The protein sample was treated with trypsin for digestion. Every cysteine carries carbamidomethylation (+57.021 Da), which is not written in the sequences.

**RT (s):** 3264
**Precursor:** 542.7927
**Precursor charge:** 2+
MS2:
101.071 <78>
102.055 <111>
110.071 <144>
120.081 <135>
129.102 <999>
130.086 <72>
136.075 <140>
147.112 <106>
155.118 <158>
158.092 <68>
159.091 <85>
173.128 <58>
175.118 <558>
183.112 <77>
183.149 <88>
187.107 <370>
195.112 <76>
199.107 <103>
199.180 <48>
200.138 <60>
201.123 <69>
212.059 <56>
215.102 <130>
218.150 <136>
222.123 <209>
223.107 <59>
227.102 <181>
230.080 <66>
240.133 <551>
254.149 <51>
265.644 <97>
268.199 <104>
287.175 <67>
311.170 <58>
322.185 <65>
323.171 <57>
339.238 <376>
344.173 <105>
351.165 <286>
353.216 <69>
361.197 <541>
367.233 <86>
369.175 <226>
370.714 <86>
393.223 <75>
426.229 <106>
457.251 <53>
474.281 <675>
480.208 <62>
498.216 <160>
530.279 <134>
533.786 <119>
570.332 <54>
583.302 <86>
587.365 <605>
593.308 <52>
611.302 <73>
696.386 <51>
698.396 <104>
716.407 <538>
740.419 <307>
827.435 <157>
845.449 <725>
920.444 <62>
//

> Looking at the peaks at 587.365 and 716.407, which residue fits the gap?
A gap of 129.042 fits glutamate (E), residue mass 129.043.

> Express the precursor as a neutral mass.
By the relation M = (m/z − 1.00728) × 2, M is 1083.571 Da.

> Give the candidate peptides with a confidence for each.
#1 [-17.0265]-QKEELLWR | 99%

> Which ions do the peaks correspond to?
immonium Q at 101.071, immonium E at 102.055, y1-NH3 at 158.092, immonium W at 159.091, y1 at 175.118, b2-H2O at 222.123, b2-NH3 at 223.107, b2 at 240.133, y2-NH3 at 344.173, b3-H2O at 351.165, y2 at 361.197, b3 at 369.175, y3-NH3 at 457.251, y3 at 474.281, b4-H2O at 480.208, b4 at 498.216, prec-H2O++ at 533.786, y4-NH3 at 570.332, a5 at 583.302, y4 at 587.365, b5 at 611.302, y5-H2O at 698.396, y5 at 716.407, y6-H2O at 827.435, y6 at 845.449

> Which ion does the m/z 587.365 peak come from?
At m/z 587.365 the ion is y4, which denotes the last 4 residues (LLWR), charge 1+.

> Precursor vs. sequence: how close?
The theoretical m/z is 542.7929, which gives an error of -0.4 ppm.

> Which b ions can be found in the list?
b2, b3, b4 and b5.